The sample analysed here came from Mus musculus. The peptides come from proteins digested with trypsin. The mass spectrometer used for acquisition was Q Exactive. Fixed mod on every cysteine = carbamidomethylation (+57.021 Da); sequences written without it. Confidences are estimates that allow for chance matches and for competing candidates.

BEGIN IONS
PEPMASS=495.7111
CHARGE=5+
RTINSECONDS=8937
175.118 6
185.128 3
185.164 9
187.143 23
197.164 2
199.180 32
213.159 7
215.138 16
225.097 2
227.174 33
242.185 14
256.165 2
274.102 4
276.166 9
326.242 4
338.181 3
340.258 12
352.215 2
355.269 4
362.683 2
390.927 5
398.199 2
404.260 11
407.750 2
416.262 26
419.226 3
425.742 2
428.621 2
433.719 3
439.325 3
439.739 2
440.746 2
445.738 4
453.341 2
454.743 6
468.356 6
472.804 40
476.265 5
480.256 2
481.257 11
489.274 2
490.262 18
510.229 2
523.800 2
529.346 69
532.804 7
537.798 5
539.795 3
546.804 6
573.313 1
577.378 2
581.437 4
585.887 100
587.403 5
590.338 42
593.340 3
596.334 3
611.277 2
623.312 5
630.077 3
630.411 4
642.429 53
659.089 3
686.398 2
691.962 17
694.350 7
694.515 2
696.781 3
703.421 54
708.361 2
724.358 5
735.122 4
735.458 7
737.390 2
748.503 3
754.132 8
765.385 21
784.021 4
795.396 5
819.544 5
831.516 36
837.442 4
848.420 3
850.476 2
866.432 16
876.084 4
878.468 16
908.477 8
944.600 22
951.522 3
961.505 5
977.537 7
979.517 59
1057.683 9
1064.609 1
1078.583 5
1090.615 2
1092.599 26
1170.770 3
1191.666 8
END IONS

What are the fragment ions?
175.118 = y1 | 276.166 = y2 | 404.260 = y3 | 590.338 = y4 | 703.421 = y5 | 352.215 = y5^2+ | 831.516 = y6 | 416.262 = y6^2+ | 944.600 = y7 | 472.804 = y7^2+ | 1057.683 = y8 | 529.346 = y8^2+ | 1170.770 = y9 | 585.887 = y9^2+ | 390.927 = y9^3+ | 642.429 = y10^2+ | 428.621 = y10^3+ | 691.962 = y11^2+ | 748.503 = y12^2+ | 784.021 = y13^2+ | 819.544 = y14^2+ | 876.084 = y15^2+ | 630.077 = y16^3+ | 659.089 = y17^3+ | 696.781 = y18^3+ | 735.122 = y19^3+ | 754.132 = y20^3+ | 215.138 = b2 | 724.358 = b7 | 362.683 = b7^2+ | 837.442 = b8 | 419.226 = b8^2+ | 908.477 = b9 | 454.743 = b9^2+ | 979.517 = b10 | 490.262 = b10^2+ | 1092.599 = b11 | 546.804 = b11^2+ | 1191.666 = b12 | 596.334 = b12^2+ | 573.313 = y4-17 | 686.398 = y5-17 | 407.750 = y6-17^2+ | 577.378 = y9-17^2+ | 445.738 = b9-18^2+ | 961.505 = b10-18 | 481.257 = b10-18^2+ | 537.798 = b11-18^2+ | 187.143 = a2 | 951.522 = a10 | 1064.609 = a11 | 185.128 = LA internal | 185.164 = IV-28 internal | 199.180 = IL-28 internal | 213.159 = IV internal | 225.097 = SH internal | 227.174 = IL internal | 242.185 = LK internal | 256.165 = LAA internal | 274.102 = TGD internal | 326.242 = IVI internal | 338.181 = LSH internal | 340.258 = ILL internal | 355.269 = LLK internal | 439.325 = IVIL internal | 453.341 = ILLL internal | 468.356 = LLLK internal | 630.411 = y16^3+ 13C | 735.458 = y19^3+ 13C

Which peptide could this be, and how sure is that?
LTGDLSHLAAIVILLLKIWKTR
Est. probability: 0.99
Not ruled out: none in contention

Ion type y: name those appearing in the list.
y1, y2, y3, y4, y5, y6, y7, y8, y9, y10, y11, y12, y13, y14, y15, y16, y17, y18, y19 and y20.

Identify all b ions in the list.
b2, b7, b8, b9, b10, b11 and b12.